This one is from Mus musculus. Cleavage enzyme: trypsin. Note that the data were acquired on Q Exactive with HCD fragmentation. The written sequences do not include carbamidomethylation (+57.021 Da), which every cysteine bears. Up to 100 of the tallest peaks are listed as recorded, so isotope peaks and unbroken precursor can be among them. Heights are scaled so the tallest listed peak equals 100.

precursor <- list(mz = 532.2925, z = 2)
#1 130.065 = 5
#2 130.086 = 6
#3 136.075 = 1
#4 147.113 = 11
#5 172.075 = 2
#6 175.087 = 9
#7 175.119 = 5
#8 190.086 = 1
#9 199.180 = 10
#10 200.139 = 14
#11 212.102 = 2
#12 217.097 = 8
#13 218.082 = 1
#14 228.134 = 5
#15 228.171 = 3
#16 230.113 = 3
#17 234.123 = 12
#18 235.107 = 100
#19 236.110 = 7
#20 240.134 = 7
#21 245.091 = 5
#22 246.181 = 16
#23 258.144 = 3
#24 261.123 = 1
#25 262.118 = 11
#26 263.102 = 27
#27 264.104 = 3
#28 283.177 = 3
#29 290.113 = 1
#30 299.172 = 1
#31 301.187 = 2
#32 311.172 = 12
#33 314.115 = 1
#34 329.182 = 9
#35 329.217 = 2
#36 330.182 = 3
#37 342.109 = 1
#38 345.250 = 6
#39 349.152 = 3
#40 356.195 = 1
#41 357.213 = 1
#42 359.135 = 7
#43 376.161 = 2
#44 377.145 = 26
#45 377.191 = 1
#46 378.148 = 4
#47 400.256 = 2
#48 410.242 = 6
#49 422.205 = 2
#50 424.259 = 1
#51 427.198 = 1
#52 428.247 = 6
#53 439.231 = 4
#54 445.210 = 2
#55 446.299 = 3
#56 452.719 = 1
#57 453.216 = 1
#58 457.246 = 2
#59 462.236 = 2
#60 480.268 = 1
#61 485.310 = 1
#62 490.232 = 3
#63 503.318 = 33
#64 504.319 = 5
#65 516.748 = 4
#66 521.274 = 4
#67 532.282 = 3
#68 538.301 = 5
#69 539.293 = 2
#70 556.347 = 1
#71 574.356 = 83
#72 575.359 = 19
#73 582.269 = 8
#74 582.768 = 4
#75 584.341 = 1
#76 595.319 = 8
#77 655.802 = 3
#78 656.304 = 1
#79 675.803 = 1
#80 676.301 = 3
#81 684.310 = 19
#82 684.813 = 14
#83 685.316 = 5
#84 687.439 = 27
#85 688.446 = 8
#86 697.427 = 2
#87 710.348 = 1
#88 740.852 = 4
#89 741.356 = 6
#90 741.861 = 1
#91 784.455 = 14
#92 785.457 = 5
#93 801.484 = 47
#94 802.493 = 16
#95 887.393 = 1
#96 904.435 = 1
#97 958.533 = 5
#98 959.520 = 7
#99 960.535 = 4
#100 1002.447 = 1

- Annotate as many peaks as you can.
  147.113 -> y(1) +K | 246.181 -> y(2) +V | 345.250 -> y(3) +V | 446.299 -> y(4) +T | 503.318 -> y(5) +G | 574.356 -> y(6) +A | 687.439 -> y(7) +I | 801.484 -> y(8) +N | 263.102 -> b(2) +N(+0.98)F | 377.145 -> b(3) +N | 490.232 -> b(4) +I | 130.086 -> y(1)-NH3 | 228.171 -> y(2)-H2O | 485.310 -> y(5)-H2O | 556.347 -> y(6)-H2O | 784.455 -> y(8)-NH3 | 245.091 -> b(2)-H2O | 359.135 -> b(3)-H2O | 235.107 -> a(2) | 349.152 -> a(3) | 462.236 -> a(4) | 200.139 -> int NI-CO | 212.102 -> int AGT-H2O | 228.134 -> int NI | 230.113 -> int AGT | 234.123 -> int FN-CO | 240.134 -> int GTV-H2O | 258.144 -> int GTV | 262.118 -> int FN | 299.172 -> int NIA | 329.182 -> int AGTV | 356.195 -> int NIAG | 357.213 -> int GTVV | 236.110 -> a(2) isotope | 264.104 -> b(2) isotope | 378.148 -> b(3) isotope | 504.319 -> y(5) isotope | 575.359 -> y(6) isotope | 688.446 -> y(7) isotope | 785.457 -> y(8)-NH3 isotope | 802.493 -> y(8) isotope

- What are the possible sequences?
  * N(+0.98)FNIAGTVVK - almost certain